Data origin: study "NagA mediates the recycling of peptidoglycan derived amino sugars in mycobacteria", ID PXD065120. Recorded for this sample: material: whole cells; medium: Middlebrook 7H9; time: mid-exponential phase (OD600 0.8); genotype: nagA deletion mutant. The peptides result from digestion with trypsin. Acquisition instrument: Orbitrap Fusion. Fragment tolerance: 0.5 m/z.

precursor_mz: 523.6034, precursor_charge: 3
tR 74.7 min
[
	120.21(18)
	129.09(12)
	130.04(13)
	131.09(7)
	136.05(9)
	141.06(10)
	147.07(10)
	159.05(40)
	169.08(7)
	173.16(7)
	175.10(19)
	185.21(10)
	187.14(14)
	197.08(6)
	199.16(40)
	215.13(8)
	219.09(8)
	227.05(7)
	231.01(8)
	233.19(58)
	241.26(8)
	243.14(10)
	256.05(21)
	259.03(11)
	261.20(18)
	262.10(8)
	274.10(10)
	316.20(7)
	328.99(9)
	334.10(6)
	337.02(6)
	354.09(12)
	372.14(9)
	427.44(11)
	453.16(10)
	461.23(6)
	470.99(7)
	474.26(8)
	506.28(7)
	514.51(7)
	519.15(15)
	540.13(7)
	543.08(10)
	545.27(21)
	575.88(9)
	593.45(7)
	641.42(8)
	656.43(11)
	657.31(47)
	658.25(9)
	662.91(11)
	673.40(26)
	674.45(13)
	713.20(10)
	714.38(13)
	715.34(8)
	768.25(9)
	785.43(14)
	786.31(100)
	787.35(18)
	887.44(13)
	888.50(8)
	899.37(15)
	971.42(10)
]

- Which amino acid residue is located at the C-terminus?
  Residue: lysine (K).

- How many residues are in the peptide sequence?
  13 residues in total.

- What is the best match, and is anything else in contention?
  LIEELWEHTVGDK
Est. probability: 0.99
Could also be: none close

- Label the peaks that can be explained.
  y1-H2O+: 129.09
y1-NH3+: 130.04
y1+: 147.07
Imm-W: 159.05
a2+: 199.16
b2+: 227.05
y6++: 328.99
y5+: 519.15
y9++: 543.08
y6+: 656.43
y7+: 785.43
y8+: 971.42

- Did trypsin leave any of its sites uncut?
  It has none.

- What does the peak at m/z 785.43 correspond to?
  m/z 785.43, ion y7+, the last 7 residues (EHTVGDK), charge 1+.

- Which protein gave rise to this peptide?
  Lysine--tRNA ligase (lysS1, I7FU37), residues 384 to 396; it is shared, with other genes numbering 1.